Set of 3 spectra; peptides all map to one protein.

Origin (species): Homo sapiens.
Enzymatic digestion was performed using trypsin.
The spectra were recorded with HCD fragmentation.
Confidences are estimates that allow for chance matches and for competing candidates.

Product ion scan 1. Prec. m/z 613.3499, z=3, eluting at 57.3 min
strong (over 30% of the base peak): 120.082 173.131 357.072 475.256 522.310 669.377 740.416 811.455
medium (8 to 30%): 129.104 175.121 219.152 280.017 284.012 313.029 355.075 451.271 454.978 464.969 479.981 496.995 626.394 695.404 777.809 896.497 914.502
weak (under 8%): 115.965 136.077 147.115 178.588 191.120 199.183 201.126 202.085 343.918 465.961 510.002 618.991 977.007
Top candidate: KDGILVSNSLAAFAYIR, 0.99
Identified fragments: 811.46 y7 | 669.38 y5 | 740.42 y6 | 120.08 imm F | 522.31 y4 | 173.13 internal SL-CO | 914.50 b9 | 896.50 b9-H2O | 626.39 b6 | 175.12 y1 | 451.27 y3 | 201.13 internal SL | 202.09 internal SN | 136.08 imm Y

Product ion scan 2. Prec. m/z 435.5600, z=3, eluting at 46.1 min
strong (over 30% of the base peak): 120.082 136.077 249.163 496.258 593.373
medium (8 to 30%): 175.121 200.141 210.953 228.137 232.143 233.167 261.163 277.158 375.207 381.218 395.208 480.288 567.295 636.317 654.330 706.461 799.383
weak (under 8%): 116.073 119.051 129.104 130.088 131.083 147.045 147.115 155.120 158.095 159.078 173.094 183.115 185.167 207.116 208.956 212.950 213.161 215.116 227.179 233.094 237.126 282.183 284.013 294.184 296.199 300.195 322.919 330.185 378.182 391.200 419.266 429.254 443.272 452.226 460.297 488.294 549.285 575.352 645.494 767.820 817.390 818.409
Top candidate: FLNIYSATYGR, 0.90
Identified fragments: 136.08 imm Y | 120.08 imm F | 496.26 y4 | 395.21 y3 | 375.21 b3 | 654.33 y6 | 233.17 a2 | 200.14 internal LN-CO | 799.38 y7-H2O | 636.32 y6-H2O | 228.14 internal LN | 232.14 y2 | 567.30 y5 | 261.16 b2 | 175.12 y1 | 817.39 y7 | 460.30 a4 | 215.12 y2-NH3 | 488.29 b4 | 378.18 y3-NH3 | 549.29 y5-H2O | 158.10 y1-NH3 | 391.20 internal NIY | 131.08 internal SA-CO | 159.08 internal SA | 173.09 internal AT
Likely also present: YLLVSFK [z=2] - 147.12 y1 | 277.16 b2 | 294.18 y2 | 381.22 y3 | 480.29 y4 | 593.37 y5 | 706.46 y6

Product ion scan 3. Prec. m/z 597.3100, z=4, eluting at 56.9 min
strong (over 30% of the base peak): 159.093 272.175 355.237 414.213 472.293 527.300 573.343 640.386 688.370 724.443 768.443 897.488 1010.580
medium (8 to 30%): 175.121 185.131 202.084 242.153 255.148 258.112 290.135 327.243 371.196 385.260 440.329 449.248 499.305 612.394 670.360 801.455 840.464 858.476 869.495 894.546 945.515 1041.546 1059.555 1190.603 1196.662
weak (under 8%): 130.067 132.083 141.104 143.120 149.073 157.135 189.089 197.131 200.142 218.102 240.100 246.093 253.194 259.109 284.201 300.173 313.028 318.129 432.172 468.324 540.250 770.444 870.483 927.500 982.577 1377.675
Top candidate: REQIIQEIWMNSGLDTSLPR, 0.90
Identified fragments: 527.30 b4 | 688.37 y6 | 897.49 b7 | 573.34 y5 | 640.39 b5 | 159.09 imm W | 472.29 y4 | 1010.58 b8 | 272.18 y2 | 414.21 b3 | 768.44 b6 | 355.24 internal QII | 499.31 a4 | 1059.56 y10 | 258.11 internal EQ | 385.26 y3 | 858.48 y8 | 255.15 y2-NH3 | 945.52 y9 | 670.36 y6-H2O | 290.14 internal WM-CO | 1196.66 b9 | 1190.60 y11 | 175.12 y1 | 801.46 y7 | 1041.55 y10-H2O | 869.50 a7 | 202.08 internal NS | 840.46 y8-H2O | 371.20 internal EQI | 242.15 internal QI | 449.25 b7++ | 300.17 internal IW | 927.50 y9-H2O | 318.13 internal WM | 432.17 internal WMN | 240.10 internal EQ-H2O | 189.09 internal TS | 982.58 a8 | 259.11 internal NSG | 246.09 internal MN

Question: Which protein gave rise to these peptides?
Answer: Protein eva-1 homolog C (EVA1C, P58658).

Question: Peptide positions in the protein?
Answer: FLNIYSATYGR (183-193), KDGILVSNSLAAFAYIR (300-316), REQIIQEIWMNSGLDTSLPR (416-435).

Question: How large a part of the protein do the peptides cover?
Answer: 48 of the 441 residues, or 11%.